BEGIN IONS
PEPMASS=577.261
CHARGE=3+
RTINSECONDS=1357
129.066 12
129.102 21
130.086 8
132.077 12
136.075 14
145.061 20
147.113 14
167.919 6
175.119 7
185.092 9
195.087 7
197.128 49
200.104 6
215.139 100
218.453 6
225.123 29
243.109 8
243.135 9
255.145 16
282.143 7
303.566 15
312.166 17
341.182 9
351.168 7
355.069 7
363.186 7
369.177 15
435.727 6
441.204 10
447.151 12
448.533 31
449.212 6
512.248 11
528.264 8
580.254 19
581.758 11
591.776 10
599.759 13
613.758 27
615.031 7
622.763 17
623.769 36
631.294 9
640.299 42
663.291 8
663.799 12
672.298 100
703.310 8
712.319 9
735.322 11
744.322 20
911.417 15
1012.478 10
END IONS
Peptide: EIGSPSM[Oxidation]DEQKAEGHV [0.99]
Mods: oxidation on M7 | Elemental formula: C70H112N20O29S | Monoisotopic mass: 1728.7625 Da | Explained intensity: 57% | Bonds covered: 9 of 15 | Species: Bos taurus | Measured neutral mass: 1728.761 Da
What each peak is:
255.145 → y2
312.166 → y3
441.204 → y4
512.248 → y5
1012.478 → y9
580.254 → y10(2+)
623.769 → y11(2+)
672.298 → y12(2+)
744.322 → y14(2+)
243.135 → b2
591.776 → y11-64(2+)
640.299 → y12-64(2+)
663.291 → y12-18(2+)
735.322 → y14-18(2+)
225.123 → b2-18
282.143 → b3-18
369.177 → b4-18
215.139 → a2
145.061 → int. GS
185.092 → int. SP
195.087 → int. GH
447.151 → int. PSM[Oxidation]D

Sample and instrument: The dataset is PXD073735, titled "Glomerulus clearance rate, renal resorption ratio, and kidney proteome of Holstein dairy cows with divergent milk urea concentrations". Organism(s): Bos taurus. Protease used: trypsin. The mass spectrometer was Q Exactive HF.